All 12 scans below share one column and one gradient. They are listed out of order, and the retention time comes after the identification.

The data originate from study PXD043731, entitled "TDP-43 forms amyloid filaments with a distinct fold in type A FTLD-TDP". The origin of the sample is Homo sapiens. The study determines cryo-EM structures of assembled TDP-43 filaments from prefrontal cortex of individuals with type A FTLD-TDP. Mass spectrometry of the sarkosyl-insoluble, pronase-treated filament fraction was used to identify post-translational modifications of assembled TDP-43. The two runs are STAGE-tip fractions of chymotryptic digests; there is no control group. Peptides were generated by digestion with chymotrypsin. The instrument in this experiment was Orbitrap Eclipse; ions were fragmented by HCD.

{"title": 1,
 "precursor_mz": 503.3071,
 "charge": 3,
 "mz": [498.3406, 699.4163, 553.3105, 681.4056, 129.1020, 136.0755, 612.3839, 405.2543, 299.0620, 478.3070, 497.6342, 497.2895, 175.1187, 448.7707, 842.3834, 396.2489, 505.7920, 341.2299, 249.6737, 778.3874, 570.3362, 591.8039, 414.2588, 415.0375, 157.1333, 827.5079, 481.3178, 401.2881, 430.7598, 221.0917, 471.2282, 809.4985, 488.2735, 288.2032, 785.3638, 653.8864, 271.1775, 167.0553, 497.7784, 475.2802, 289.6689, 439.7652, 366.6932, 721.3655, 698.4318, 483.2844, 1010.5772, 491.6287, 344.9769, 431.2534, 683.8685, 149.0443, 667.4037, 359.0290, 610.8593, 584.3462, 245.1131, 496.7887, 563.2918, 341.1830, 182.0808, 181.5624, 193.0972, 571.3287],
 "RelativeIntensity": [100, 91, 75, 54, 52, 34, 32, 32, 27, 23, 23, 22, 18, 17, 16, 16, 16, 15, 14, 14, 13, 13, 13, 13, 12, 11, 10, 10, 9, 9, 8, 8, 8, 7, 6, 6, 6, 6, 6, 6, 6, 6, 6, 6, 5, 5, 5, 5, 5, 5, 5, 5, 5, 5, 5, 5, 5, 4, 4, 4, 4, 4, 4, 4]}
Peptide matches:
1. AIRPDKKSNPIIR, near certain
Marked peaks: 498.3406 -> y4, 699.4163 -> y6, 553.3105 -> b5, 681.4056 -> b6, 612.3839 -> y5, 405.2543 -> b7++, 478.3070 -> y8++, 497.6342 -> precursor-NH3+++, 175.1187 -> y1, 448.7707 -> b8++, 396.2489 -> b7-H2O++, 505.7920 -> b9++, 341.2299 -> b3, 249.6737 -> y4++, 414.2588 -> y7++, 157.1333 -> a2, 827.5079 -> y7, 481.3178 -> y4-NH3, 401.2881 -> y3, 809.4985 -> b7, 288.2032 -> y2, 653.8864 -> y11-NH3++, 271.1775 -> y2-NH3, 439.7652 -> b8-H2O++, 1010.5772 -> b9, 667.4037 -> b12++, 610.8593 -> b11++, 584.3462 -> y10++, 496.7887 -> b9-H2O++, 341.1830 -> PDK internal
RT (min): 19.4

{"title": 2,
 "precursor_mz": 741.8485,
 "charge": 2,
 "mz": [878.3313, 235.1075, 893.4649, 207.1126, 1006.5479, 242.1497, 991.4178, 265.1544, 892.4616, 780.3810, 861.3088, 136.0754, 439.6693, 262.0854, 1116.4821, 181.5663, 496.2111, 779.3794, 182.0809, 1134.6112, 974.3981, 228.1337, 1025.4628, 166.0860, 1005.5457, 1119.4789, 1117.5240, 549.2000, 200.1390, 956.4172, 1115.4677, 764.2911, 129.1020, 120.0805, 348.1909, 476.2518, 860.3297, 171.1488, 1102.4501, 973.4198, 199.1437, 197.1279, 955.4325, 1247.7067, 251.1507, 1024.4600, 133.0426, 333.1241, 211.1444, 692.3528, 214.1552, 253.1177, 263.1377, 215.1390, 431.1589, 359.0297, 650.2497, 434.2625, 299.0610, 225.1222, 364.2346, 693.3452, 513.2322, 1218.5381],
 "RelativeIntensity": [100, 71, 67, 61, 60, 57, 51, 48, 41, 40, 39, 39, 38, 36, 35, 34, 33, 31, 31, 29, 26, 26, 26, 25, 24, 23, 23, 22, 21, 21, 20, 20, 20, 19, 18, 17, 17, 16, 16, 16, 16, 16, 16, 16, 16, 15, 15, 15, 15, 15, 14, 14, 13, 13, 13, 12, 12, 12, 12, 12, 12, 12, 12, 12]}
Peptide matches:
1. TC(cam)ATDTNNIQVVF, near certain
Marked peaks: 878.3313 -> b8, 991.4178 -> b9, 265.1544 -> y2, 861.3088 -> b8-NH3, 262.0854 -> b2, 974.3981 -> b9-NH3, 166.0860 -> y1, 1119.4789 -> b10, 549.2000 -> b5, 764.2911 -> b7, 120.0805 -> immonium F, 860.3297 -> b8-H2O, 1102.4501 -> b10-NH3, 973.4198 -> b9-H2O, 133.0426 -> immonium C(cam), 333.1241 -> b3, 650.2497 -> b6, 1218.5381 -> b11
RT (min): 81.8

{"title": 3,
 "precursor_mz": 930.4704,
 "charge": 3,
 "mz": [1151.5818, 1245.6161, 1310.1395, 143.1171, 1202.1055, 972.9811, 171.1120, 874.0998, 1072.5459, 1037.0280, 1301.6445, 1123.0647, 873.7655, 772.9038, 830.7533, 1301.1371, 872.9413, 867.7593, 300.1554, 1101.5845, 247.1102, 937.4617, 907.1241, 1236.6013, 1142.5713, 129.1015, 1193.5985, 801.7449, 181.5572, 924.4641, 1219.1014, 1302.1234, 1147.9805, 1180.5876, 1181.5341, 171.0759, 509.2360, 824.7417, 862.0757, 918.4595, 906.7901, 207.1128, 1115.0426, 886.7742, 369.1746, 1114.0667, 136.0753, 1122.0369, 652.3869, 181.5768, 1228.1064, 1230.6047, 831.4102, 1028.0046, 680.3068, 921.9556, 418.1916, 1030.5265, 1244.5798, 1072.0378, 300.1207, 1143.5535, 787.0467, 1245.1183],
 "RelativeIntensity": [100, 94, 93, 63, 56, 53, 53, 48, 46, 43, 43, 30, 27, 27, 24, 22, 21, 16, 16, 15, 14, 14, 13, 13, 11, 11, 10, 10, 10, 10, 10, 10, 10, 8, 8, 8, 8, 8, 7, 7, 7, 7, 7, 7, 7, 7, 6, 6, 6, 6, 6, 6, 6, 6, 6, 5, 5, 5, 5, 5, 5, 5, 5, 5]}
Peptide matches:
1. AVESTGTAKAEAESRAEAARIEGEGSVL, near certain
Marked peaks: 1151.5818 -> y23++, 1310.1395 -> y26++, 143.1171 -> a2, 1202.1055 -> y24++, 972.9811 -> y19++, 171.1120 -> b2, 874.0998 -> y26+++ isotope, 1072.5459 -> y21++, 1037.0280 -> y20++, 1301.6445 -> y26-H2O++ isotope, 1123.0647 -> y22++, 873.7655 -> y26+++, 772.9038 -> y15++, 830.7533 -> y25+++, 1301.1371 -> y26-H2O++, 872.9413 -> y17++, 300.1554 -> b3, 1101.5845 -> y11, 937.4617 -> y18++, 907.1241 -> y27+++ isotope, 1236.6013 -> b25++, 1142.5713 -> y23-H2O++, 1193.5985 -> y24-NH3++, 924.4641 -> precursor-H2O+++, 906.7901 -> y27+++, 369.1746 -> b4-H2O, 1114.0667 -> y22-H2O++
RT (min): 65.1

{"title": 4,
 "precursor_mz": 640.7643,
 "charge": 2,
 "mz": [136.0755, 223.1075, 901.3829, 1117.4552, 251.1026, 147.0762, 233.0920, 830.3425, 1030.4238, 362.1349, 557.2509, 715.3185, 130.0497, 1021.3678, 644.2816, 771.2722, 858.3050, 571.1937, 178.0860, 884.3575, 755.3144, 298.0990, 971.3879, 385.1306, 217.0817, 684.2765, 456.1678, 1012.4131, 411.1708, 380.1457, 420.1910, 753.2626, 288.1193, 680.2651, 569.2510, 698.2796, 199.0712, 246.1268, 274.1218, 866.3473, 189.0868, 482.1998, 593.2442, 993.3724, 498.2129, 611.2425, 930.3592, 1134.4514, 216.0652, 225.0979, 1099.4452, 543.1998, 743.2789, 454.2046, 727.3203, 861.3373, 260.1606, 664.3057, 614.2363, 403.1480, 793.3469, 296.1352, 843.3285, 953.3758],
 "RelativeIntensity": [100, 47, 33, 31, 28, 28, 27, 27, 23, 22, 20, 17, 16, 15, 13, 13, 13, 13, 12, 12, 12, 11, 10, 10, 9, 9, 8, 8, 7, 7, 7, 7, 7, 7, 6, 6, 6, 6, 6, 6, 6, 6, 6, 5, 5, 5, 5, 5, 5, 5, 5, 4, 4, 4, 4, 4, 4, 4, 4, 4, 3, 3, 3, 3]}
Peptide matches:
1. YSEADASHC(cam)IQ, near certain
Marked peaks: 136.0755 -> immonium Y, 223.1075 -> a2, 901.3829 -> y8, 1117.4552 -> y10, 251.1026 -> b2, 147.0762 -> y1, 233.0920 -> b2-H2O, 830.3425 -> y7, 1030.4238 -> y9, 362.1349 -> b3-H2O, 557.2509 -> y4, 715.3185 -> y6, 130.0497 -> y1-NH3, 1021.3678 -> b9, 644.2816 -> y5, 884.3575 -> y8-NH3, 298.0990 -> HC(cam) internal, 385.1306 -> SHC(cam) internal, 217.0817 -> SE internal, 456.1678 -> ASHC(cam) internal, 1012.4131 -> y9-H2O, 380.1457 -> b3, 420.1910 -> y3, 288.1193 -> SEA internal, 199.0712 -> SE-H2O internal, 246.1268 -> C(cam)I-CO internal, 274.1218 -> C(cam)I internal, 189.0868 -> SE-CO internal, 993.3724 -> a9, 498.2129 -> SHC(cam)I internal, 1134.4514 -> b10, 225.0979 -> SH internal, 1099.4452 -> y10-H2O, 861.3373 -> b8, 260.1606 -> y2, 403.1480 -> SEAD internal, 296.1352 -> ASH internal, 843.3285 -> b8-H2O
RT (min): 23.3

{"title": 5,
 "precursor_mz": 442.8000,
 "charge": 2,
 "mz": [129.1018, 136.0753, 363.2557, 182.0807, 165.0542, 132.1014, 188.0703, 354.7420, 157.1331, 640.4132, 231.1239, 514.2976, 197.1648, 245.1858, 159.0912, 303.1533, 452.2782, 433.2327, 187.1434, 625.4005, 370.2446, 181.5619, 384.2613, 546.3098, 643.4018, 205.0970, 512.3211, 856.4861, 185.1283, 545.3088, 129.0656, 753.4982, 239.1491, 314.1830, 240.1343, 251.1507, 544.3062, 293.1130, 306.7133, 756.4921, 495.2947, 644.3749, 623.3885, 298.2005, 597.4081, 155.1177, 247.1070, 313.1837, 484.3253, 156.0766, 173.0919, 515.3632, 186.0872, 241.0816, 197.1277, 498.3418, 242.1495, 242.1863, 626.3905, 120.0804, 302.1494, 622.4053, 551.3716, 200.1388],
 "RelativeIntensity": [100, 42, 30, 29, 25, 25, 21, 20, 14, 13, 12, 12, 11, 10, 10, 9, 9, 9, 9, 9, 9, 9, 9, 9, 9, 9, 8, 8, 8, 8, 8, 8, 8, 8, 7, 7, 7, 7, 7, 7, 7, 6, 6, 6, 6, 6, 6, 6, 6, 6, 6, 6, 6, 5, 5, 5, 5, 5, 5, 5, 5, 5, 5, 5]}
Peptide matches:
1. KLQKAALL, very likely
2. KLRELLI, long shot
More than one sequence is compatible with the scan.
Marked peaks for the leading candidate: 132.1014 -> y1, 640.4132 -> b6, 245.1858 -> y2, 370.2446 -> b3, 753.4982 -> b7, 756.4921 -> y7, 623.3885 -> b6-NH3, 498.3418 -> b4, 242.1863 -> b2, 626.3905 -> y6-NH3, 622.4053 -> b6-H2O, 551.3716 -> b5-H2O
RT (min): 31.2

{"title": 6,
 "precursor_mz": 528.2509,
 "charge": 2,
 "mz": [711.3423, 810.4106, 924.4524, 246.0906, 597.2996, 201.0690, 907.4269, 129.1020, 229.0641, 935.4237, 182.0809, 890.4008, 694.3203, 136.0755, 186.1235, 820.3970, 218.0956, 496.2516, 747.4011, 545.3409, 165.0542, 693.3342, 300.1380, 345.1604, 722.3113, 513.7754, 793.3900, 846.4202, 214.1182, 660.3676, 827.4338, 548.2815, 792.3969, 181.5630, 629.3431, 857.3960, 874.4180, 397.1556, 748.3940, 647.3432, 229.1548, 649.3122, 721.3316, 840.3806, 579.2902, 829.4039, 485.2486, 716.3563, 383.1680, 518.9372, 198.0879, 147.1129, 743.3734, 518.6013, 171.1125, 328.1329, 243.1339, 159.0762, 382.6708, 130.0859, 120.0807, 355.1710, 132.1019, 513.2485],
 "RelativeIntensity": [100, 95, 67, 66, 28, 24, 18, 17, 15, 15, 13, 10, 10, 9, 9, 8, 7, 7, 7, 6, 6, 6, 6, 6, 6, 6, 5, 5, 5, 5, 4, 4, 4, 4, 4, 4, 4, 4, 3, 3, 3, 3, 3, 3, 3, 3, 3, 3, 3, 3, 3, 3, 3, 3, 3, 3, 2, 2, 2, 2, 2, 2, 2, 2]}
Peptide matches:
1. MNVNTRGTY, near certain
Marked peaks: 711.3423 -> y6, 810.4106 -> y7, 924.4524 -> y8, 246.0906 -> b2, 597.2996 -> y5, 907.4269 -> y8-NH3, 229.0641 -> b2-NH3, 182.0809 -> y1, 694.3203 -> y6-NH3, 136.0755 -> immonium Y, 186.1235 -> NV-CO internal, 218.0956 -> a2, 496.2516 -> y4, 693.3342 -> y6-H2O, 345.1604 -> b3, 793.3900 -> y7-NH3, 846.4202 -> a8, 214.1182 -> NV internal, 792.3969 -> y7-H2O, 857.3960 -> b8-NH3, 874.4180 -> b8, 579.2902 -> y5-H2O, 716.3563 -> b6, 328.1329 -> b3-NH3, 159.0762 -> GT internal
RT (min): 25.4

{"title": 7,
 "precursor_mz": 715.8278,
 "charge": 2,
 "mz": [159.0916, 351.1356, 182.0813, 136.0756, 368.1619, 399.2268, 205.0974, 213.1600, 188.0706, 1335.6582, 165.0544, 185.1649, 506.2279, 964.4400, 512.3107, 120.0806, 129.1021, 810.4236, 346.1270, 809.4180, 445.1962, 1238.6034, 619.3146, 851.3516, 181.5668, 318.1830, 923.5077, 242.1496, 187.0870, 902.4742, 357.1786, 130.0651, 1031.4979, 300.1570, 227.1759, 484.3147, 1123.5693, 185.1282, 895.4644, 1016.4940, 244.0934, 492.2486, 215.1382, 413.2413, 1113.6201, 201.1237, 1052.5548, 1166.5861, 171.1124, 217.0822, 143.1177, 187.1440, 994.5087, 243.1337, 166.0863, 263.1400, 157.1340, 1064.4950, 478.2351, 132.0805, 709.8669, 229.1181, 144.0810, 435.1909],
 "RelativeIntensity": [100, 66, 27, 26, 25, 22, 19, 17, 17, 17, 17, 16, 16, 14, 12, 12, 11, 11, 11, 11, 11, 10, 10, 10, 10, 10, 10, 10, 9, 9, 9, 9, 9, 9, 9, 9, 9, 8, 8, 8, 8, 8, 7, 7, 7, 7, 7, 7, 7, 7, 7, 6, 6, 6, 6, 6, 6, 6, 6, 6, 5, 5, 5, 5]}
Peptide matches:
1. IAGDYVSEEVWY, near certain
Marked peaks: 159.0916 -> immonium W, 182.0813 -> y1, 136.0756 -> immonium Y, 368.1619 -> y2, 964.4400 -> b9, 346.1270 -> SEE internal, 445.1962 -> VSEE internal, 619.3146 -> b6, 242.1496 -> b3, 357.1786 -> b4, 185.1282 -> b2, 244.0934 -> AGD internal, 157.1340 -> a2, 435.1909 -> GDYV internal
RT (min): 93.7

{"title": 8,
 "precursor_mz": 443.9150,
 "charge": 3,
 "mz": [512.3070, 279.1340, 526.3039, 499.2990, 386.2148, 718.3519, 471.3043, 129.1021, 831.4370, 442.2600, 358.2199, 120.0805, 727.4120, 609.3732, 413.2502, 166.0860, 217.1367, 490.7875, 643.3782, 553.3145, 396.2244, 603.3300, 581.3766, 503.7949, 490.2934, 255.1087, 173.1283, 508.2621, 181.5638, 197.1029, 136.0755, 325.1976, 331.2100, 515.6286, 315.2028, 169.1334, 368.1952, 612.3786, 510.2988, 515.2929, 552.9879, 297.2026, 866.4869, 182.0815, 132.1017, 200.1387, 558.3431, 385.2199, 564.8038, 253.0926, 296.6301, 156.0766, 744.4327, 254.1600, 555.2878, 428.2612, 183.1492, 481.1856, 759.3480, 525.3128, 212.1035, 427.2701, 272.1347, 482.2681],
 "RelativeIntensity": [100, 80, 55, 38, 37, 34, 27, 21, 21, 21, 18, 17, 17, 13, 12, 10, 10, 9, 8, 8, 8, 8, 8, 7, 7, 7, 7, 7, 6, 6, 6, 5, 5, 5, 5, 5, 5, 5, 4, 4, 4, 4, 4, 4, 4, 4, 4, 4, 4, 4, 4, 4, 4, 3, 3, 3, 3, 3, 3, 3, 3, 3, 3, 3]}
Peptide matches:
1. RASALIDRPAPY, near certain
Marked peaks: 279.1340 -> y2, 526.3039 -> b10++, 499.2990 -> b5, 386.2148 -> b4, 718.3519 -> y6, 471.3043 -> a5, 831.4370 -> y7, 442.2600 -> b8++, 358.2199 -> a4, 727.4120 -> b7, 490.7875 -> b9++, 603.3300 -> y5, 136.0755 -> immonium Y, 325.1976 -> RPA internal, 612.3786 -> b6, 866.4869 -> b8-NH3, 182.0815 -> y1, 385.2199 -> IDR internal, 254.1600 -> RP internal, 272.1347 -> DR internal, 482.2681 -> b5-NH3
RT (min): 39.8

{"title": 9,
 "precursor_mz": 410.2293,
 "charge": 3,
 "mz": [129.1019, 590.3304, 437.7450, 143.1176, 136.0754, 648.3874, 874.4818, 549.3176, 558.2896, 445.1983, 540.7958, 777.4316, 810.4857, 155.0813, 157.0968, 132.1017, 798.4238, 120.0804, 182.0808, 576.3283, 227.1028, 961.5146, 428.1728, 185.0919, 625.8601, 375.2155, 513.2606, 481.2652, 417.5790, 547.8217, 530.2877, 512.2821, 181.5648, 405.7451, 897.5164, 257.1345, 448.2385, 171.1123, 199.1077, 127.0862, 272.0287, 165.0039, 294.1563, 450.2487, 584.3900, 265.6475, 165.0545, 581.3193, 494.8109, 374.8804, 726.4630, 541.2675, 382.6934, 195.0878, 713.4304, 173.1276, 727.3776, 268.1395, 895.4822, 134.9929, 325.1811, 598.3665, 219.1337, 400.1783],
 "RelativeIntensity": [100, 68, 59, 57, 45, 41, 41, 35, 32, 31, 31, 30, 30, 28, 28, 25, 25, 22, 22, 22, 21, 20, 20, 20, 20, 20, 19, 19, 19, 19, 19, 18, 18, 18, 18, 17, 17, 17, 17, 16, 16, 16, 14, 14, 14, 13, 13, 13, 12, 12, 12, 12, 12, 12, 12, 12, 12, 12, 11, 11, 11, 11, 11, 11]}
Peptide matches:
1. IGPSPEVVRKM(ox), near certain
Marked peaks: 437.7450 -> y7++, 143.1176 -> a2, 648.3874 -> y5, 874.4818 -> y7, 549.3176 -> y4, 777.4316 -> y6, 810.4857 -> y7-CH4SO, 961.5146 -> y8, 481.2652 -> y8++, 405.7451 -> y7-CH4SO++, 897.5164 -> y8-CH4SO, 171.1123 -> b2, 450.2487 -> y3, 584.3900 -> y5-CH4SO, 713.4304 -> y6-CH4SO
RT (min): 25.8

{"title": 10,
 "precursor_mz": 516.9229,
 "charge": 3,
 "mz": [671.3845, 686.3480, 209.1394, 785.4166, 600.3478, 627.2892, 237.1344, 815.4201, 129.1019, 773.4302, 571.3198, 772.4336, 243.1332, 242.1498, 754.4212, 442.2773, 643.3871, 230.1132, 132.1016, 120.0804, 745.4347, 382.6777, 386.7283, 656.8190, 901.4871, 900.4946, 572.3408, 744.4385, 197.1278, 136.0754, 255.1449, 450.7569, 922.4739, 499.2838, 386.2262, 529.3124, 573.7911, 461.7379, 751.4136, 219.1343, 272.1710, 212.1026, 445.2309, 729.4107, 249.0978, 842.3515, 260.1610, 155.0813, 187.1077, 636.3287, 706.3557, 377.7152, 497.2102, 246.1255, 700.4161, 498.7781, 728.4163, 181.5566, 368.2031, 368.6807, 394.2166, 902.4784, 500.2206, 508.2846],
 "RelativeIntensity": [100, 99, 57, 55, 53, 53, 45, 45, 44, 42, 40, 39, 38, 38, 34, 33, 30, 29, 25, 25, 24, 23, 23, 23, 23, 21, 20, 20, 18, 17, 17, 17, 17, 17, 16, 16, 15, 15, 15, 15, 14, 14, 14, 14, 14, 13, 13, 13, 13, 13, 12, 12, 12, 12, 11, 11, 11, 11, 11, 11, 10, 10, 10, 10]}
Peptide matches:
1. HVFDQHVDEAVPR, near certain
Marked peaks: 686.3480 -> y6, 209.1394 -> a2, 785.4166 -> y7, 627.2892 -> b5, 237.1344 -> b2, 571.3198 -> y5, 442.2773 -> y4, 120.0804 -> immonium F, 382.6777 -> b6++, 656.8190 -> y11++, 255.1449 -> y2-NH3, 922.4739 -> y8, 461.7379 -> y8++, 272.1710 -> y2, 706.3557 -> y12++
RT (min): 34.7

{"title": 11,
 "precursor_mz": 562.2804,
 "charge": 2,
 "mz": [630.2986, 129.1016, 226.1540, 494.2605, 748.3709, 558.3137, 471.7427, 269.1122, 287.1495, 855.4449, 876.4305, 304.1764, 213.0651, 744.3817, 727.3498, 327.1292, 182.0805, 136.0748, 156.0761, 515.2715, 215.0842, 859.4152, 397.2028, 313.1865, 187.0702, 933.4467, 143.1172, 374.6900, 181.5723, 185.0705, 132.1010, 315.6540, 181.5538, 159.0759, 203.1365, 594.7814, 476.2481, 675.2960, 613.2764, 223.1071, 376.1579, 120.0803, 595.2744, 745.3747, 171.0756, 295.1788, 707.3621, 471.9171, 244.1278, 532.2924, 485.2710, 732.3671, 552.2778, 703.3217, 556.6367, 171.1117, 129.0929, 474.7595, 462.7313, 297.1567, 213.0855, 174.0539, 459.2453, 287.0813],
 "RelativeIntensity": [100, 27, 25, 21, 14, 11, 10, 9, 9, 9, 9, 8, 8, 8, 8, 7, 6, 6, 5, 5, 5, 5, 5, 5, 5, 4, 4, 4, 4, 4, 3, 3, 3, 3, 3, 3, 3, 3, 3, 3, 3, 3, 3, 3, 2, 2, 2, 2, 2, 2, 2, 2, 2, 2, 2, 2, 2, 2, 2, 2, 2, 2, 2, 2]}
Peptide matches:
1. FRPNDPKSY, near certain
Marked peaks: 630.2986 -> b5, 226.1540 -> PK internal, 494.2605 -> y4, 471.7427 -> b8++, 269.1122 -> y2, 287.1495 -> b2-NH3, 855.4449 -> b7, 304.1764 -> b2, 727.3498 -> b6, 327.1292 -> PND internal, 182.0805 -> y1, 136.0748 -> immonium Y, 515.2715 -> b4, 397.2028 -> y3, 313.1865 -> PKS internal, 315.6540 -> b5++, 476.2481 -> y4-H2O, 613.2764 -> b5-NH3, 120.0803 -> immonium F, 552.2778 -> PNDPK internal, 213.0855 -> DP internal
RT (min): 26.0

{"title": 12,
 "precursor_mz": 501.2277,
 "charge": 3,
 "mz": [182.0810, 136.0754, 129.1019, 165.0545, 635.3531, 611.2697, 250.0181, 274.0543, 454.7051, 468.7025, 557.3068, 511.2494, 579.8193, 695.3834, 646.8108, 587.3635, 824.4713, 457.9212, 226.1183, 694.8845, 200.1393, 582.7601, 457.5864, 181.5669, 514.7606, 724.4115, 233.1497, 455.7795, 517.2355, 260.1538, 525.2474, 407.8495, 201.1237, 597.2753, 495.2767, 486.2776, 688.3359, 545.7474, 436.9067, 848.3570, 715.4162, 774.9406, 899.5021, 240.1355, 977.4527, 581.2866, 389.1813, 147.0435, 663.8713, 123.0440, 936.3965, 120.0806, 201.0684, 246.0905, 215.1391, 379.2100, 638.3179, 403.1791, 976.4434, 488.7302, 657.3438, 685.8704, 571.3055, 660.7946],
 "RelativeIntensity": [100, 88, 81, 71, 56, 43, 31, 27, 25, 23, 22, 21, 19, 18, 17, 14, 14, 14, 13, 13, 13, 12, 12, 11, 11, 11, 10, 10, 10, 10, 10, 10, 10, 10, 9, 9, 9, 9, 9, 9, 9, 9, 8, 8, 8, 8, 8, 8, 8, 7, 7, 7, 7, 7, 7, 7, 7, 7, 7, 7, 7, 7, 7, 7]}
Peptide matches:
1. MNKC(cam)HAGHLN(deam)GVY, near certain
Marked peaks: 182.0810 -> y1, 136.0754 -> immonium Y, 611.2697 -> b11++, 468.7025 -> b8++, 582.7601 -> b10++, 525.2474 -> b9++, 936.3965 -> b8, 246.0905 -> b2, 379.2100 -> AGHL internal, 403.1791 -> NKC(cam) internal, 660.7946 -> b12++
RT (min): 23.3